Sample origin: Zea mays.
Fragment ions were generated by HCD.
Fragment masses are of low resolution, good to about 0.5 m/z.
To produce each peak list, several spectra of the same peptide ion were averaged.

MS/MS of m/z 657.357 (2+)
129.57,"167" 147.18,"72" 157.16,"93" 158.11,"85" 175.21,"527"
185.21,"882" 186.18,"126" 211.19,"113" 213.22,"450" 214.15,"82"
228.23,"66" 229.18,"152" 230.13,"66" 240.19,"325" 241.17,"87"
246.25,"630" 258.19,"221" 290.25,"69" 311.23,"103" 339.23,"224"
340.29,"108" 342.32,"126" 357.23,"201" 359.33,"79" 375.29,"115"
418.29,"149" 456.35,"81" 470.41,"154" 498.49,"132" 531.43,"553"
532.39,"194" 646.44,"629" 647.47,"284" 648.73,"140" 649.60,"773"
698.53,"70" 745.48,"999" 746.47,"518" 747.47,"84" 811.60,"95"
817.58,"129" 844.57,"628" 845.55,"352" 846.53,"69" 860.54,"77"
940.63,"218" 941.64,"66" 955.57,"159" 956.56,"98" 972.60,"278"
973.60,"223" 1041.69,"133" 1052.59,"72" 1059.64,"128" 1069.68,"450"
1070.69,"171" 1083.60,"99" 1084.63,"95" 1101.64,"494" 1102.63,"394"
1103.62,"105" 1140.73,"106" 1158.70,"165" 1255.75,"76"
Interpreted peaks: 175.21 y1 +R; 290.25 y2 +D; 418.29 y3 +Q; 531.43 y4 +L; 646.44 y5 +D; 745.48 y6 +V; 844.57 y7 +V; 972.60 y8 +Q; 1101.64 y9 +E; 213.22 b2 +LV; 342.32 b3 +E; 470.41 b4 +Q; 157.16 y1-18; 955.57 y8-17; 1083.60 y9-18; 185.21 a2; 648.73 precursor-18^2; 532.39 y4 isotope; 647.47 y5 isotope; 746.47 y6 isotope; 845.55 y7 isotope; 956.56 y8-17 isotope; 1102.63 y9 isotope
Candidates:
#1 LVEQVVDLQDR (99%)
Mods: none; Formula: C56H96N16O20; Calculated mass: 1312.6987 Da; Bond coverage: 9 of 10; Residues whose order the peaks leave open: L1-V2